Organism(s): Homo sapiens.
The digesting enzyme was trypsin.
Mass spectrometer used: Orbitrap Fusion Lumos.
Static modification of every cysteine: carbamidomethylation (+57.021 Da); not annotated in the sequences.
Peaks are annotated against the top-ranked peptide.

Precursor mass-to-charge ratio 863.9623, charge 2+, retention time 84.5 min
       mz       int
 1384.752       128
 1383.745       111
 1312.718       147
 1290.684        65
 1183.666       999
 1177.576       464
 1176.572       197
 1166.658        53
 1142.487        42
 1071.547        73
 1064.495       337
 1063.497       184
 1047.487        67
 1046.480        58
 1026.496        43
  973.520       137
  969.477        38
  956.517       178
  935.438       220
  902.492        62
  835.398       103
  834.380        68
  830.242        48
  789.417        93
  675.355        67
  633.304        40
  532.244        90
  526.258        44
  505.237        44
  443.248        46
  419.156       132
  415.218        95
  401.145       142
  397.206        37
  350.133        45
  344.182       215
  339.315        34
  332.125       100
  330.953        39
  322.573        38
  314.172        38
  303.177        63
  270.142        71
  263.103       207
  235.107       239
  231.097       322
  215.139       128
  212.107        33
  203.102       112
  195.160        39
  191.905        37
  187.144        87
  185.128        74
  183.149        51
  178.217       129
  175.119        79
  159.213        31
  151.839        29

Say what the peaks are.
203.10,a2
231.10,b2
314.17,ELA internal
344.18,b3
397.21,b4-H2O
415.22,b4
526.26,b5-H2O
633.30,y6
789.42,y7
902.49,y8
956.52,y9-NH3
973.52,y9
1183.67,y11
1312.72,y12
1383.75,y13
1384.75,y13 iso1

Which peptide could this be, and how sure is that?
TELAEPIAIRPTSETV
Probability correct: 99%

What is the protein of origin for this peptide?
Bifunctional glutamate/proline--tRNA ligase (EPRS1, P07814), residues 1110 to 1125.

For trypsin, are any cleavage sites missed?
Missed sites: 0.